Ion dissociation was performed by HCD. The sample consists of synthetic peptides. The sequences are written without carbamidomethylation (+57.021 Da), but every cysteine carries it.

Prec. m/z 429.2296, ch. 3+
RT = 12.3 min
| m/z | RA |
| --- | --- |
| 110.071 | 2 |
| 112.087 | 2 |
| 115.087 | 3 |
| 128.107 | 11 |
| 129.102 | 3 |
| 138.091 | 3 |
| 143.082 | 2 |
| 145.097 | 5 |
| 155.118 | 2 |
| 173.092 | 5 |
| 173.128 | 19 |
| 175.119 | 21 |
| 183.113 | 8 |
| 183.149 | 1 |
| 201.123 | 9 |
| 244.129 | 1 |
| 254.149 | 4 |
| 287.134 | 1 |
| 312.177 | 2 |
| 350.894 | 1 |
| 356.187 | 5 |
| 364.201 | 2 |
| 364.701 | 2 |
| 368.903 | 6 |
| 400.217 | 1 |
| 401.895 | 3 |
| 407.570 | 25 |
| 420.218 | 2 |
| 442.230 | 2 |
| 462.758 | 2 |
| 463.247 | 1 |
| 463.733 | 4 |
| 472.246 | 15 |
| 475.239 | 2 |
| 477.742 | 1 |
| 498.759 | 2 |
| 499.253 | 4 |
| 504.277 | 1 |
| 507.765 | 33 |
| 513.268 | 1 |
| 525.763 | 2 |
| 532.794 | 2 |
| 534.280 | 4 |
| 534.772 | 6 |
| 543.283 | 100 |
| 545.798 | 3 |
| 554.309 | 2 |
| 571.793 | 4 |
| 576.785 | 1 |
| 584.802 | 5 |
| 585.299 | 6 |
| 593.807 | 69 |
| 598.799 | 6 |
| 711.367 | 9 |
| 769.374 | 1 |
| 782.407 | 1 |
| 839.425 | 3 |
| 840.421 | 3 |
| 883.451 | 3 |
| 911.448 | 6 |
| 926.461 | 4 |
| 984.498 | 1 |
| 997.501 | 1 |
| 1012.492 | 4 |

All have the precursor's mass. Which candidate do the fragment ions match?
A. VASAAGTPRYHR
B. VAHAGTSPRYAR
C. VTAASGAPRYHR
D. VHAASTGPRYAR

Select C (VTAASGAPRYHR). Matching the b and y ions to the spectrum gives 6 for A, 2 for B, 10 for C and 2 for D.

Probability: 99%
Peak annotations: {"immonium H": 110.071, "immonium R-NH3": 112.087, "int. AA-CO": 115.087, "int. AA": 143.082, "int. TA-CO": 145.097, "int. TA": 173.092, "a2": 173.128, "y1": 175.119, "b2-H2O": 183.113, "b2": 201.123, "int. TAA": 244.129, "b3-H2O": 254.149, "int. AASG": 287.134, "y2": 312.177, "y5-NH3++": 356.187, "y5++": 364.701, "y6++": 400.217, "y7-NH3++": 420.218, "y8-NH3++": 463.733, "y8++": 472.246, "y3": 475.239, "y9-H2O++": 498.759, "y9-NH3++": 499.253, "y9++": 507.765, "y10-H2O++": 534.280, "y10-NH3++": 534.772, "y10++": 543.283, "y11-H2O++": 584.802, "y11-NH3++": 585.299, "y11++": 593.807, "y5-NH3": 711.367, "y6-NH3": 782.407, "y7-NH3": 839.425, "y8-NH3": 926.461, "y9-NH3": 997.501}